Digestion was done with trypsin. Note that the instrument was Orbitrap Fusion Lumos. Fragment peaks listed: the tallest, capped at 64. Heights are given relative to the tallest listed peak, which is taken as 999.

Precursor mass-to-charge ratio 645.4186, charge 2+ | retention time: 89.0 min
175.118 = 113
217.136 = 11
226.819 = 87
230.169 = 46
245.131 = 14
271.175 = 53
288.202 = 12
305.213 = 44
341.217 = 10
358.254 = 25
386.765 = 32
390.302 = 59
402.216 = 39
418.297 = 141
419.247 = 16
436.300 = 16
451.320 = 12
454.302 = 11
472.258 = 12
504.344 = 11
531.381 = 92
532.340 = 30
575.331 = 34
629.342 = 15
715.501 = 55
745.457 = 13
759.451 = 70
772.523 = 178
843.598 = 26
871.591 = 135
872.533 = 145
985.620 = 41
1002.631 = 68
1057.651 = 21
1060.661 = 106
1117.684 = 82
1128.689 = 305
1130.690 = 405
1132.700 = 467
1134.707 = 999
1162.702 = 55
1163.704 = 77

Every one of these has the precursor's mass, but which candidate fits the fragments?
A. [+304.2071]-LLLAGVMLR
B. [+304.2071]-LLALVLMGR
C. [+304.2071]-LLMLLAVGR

Answer: A, [+304.2071]-LLLAGVMLR.

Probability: 0.99
Fragment assignments:
y1: 175.118
y2: 288.202
y3: 419.247
y5: 575.331
y7: 759.451
y8: 872.533
b1: 418.297
b2: 531.381
b4: 715.501
b5: 772.523
b6: 871.591
b7: 1002.631
y2-NH3: 271.175
y3-NH3: 402.216
y6-NH3: 629.342
a1: 390.302
a6: 843.598
int LAGV: 341.217
cleaved tag: 305.213